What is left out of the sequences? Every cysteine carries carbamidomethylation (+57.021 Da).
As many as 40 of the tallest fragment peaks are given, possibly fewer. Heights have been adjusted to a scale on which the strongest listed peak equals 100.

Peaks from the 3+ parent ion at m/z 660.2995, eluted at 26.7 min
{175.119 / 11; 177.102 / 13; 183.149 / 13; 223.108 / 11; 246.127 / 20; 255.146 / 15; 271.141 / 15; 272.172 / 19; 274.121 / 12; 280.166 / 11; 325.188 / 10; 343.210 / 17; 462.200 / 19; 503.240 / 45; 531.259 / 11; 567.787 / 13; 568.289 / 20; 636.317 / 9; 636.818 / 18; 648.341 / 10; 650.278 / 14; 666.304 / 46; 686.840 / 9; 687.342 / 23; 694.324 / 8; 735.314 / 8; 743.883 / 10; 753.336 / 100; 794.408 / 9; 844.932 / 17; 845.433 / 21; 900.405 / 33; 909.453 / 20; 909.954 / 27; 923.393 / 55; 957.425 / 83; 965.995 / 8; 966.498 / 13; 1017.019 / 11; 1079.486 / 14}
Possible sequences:
  CLKEYGGDVGFSYCAPR	confident
Modified residues: only the fixed ones
Matched intensity: 60%
Bonds covered: 12 of 16
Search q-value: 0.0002
Precursor neutral mass: 1977.877 Da
Labelled peaks: [(175.119, "y(1)"), (272.172, "y(2)"), (343.210, "y(3)"), (503.240, "y(4)"), (666.304, "y(5)"), (753.336, "y(6)"), (900.405, "y(7)"), (957.425, "y(8)"), (274.121, "b(2)"), (531.259, "b(4)"), (694.324, "b(5)"), (923.393, "b(8)"), (462.200, "b(8)^2"), (1079.486, "b(10)"), (255.146, "y(2)-17"), (246.127, "a(2)")]

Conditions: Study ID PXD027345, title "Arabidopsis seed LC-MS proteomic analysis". Sample organism: Arabidopsis thaliana. The study follows total protein levels in Arabidopsis seeds at five physiological stages of germination: dry seed and 6, 26, 48 and 72 hours after imbibition, each in three biological replicates. The proteome was compared with total and polysome-associated mRNA from the same extracts to test whether changes in polysome association precede changes in protein abundance. Sample conditions: strain: Columbia-0; material: germinating seeds; genotype: wild type; extract: total protein, chloroform/methanol precipitation, tryptic digest. Peptides were produced with trypsin as the protease. MS2 spectra: HCD, acquired on Q Exactive HF.